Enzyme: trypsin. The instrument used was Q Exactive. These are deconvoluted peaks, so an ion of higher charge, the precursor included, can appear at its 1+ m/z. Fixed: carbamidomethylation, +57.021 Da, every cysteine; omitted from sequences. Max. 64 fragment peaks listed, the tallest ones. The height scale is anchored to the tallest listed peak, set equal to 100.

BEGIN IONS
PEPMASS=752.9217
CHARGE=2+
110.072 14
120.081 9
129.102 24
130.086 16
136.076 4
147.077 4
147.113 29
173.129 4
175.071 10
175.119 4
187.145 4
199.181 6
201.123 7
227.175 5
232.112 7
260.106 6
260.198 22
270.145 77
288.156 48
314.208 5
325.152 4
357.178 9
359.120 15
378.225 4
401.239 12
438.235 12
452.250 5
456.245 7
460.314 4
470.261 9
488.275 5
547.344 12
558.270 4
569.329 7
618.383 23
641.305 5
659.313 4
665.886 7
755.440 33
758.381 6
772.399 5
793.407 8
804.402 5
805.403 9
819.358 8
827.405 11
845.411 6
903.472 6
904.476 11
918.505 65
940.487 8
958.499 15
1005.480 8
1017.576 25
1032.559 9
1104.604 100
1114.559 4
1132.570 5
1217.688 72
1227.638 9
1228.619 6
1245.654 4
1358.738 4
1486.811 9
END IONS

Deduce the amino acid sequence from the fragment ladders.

The precursor, m/z 752.9217 with charge state 2+, has neutral mass 1503.829 Da.

y series, C-terminal residue first, counted from water plus a proton (19.018):
y1 147.113: +128.095 = K
y2 260.198: +113.085 = L/I
y4 460.314: +200.116 = a gap, perhaps L/I + S, or T + V
y5 547.344: +87.030 = S
y6 618.383: +71.039 = A
y7 755.440: +137.057 = H
y8 918.505: +163.065 = Y
y9 1017.576: +99.071 = V
y10 1104.604: +87.028 = S
y11 1217.688: +113.084 = L/I
What is left from the last y ion to MH+: 287.15 = a gap, perhaps M + R

b ladder, starting at 1.007 for a proton, read from the N-terminus:
b2 175.071: +174.064 = perhaps S + S
b3 288.156: +113.085 = L/I
b4 401.239: +113.083 = L/I
b5 488.275: +87.036 = S
b(n) 958.499: +470.224 = an open gap
b(n) 1132.570: +174.071 = perhaps S + S
b(n) 1245.654: +113.084 = L/I
b(n) 1358.738: +113.084 = L/I
Interval from the last b ion to the full peptide (MH+ less H2O): 128.09 = K

Joining the ladders at b 1132.570 and y 460.314: 87.04 = S

Partial sequence: (174.064 Da)LLSVYHASSLLK. L = Leu or Ile.

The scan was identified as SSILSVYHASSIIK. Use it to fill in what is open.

174.064 Da is SS, whose residues add up to 174.064.
Whole peptide: calculated 1503.830 Da, measured 1503.829.

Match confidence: 99%
Interpreted peaks: 110.072 (H immonium), 129.102 (y1-H2O), 130.086 (y1-NH3), 136.076 (Y immonium), 147.077 (a2), 147.113 (y1), 173.129 (internal-SI-CO), 175.071 (b2), 199.181 (internal-IL-CO), 201.123 (internal-SI), 227.175 (internal-IL), 260.198 (y2), 270.145 (b3-H2O), 288.156 (b3), 314.208 (internal-SIL), 378.225 (y7 2+), 401.239 (b4), 460.314 (y4), 470.261 (b5-H2O), 488.275 (b5), 547.344 (y5), 569.329 (b6-H2O), 618.383 (y6), 665.886 (y12 2+), 755.440 (y7), 918.505 (y8), 940.487 (b9-H2O), 958.499 (b9), 1017.576 (y9), 1104.604 (y10), 1114.559 (b11-H2O), 1132.570 (b11), 1217.688 (y11), 1227.638 (b12-H2O), 1245.654 (b12), 1358.738 (b13)